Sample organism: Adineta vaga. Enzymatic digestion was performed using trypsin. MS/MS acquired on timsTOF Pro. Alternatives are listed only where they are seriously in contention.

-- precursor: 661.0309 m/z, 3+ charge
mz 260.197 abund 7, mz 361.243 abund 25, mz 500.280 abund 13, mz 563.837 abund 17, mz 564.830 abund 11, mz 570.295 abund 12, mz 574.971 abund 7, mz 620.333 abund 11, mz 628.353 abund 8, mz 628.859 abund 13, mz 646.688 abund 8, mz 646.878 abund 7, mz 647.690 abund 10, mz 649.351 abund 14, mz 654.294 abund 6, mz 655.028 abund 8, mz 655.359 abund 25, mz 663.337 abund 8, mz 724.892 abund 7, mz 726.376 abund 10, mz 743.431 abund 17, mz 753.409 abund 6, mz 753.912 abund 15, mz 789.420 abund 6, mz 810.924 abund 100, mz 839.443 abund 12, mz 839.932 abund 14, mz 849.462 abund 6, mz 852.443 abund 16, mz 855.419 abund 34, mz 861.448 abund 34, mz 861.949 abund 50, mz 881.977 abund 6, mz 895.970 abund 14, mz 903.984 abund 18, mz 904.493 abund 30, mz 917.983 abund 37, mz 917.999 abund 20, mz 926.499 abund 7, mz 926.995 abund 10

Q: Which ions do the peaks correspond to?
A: 260.197 [y(2) +LK], 361.243 [y(3) +T], 743.431 [y(7)], 563.837 [y(10)(2+) +QRV], 628.353 [y(11)(2+) +E], 500.280 [b(4)], 726.376 [b(6) +PE], 855.419 [b(7) +E], 570.295 [b(9)(2+) +QR], 724.892 [b(12)(2+) +VPL], 753.409 [b(13)(2+) +G], 810.924 [b(14)(2+) +D], 861.448 [b(15)(2+) +T], 917.983 [b(16)(2+) +L], 852.443 [b(15)-18(2+)], 655.028 [precursor-18(3+)], 655.359 [precursor-17(3+)], 861.949 [b(15)(2+) iso1]

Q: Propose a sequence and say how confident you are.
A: LTREPEEQRVPLGDTLK
Reliability: high, 99%
Could also be: none close

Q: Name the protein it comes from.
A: non-specific serine/threonine protein kinase (BJG266_LOCUS27653, A0A815TFI9, Adineta steineri), residues 3161 to 3177 (not unique: other genes encoding it, 16).

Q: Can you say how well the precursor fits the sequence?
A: That is an error of +3.5 ppm, since the calculated m/z is 661.0286.

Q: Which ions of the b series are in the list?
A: b4, b6, b7, b9, b12, b13, b14, b15 and b16.

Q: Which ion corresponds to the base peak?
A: It is b(14)(2+) at m/z 810.924: the first 14 residues (LTREPEEQRVPLGD), charge 2+.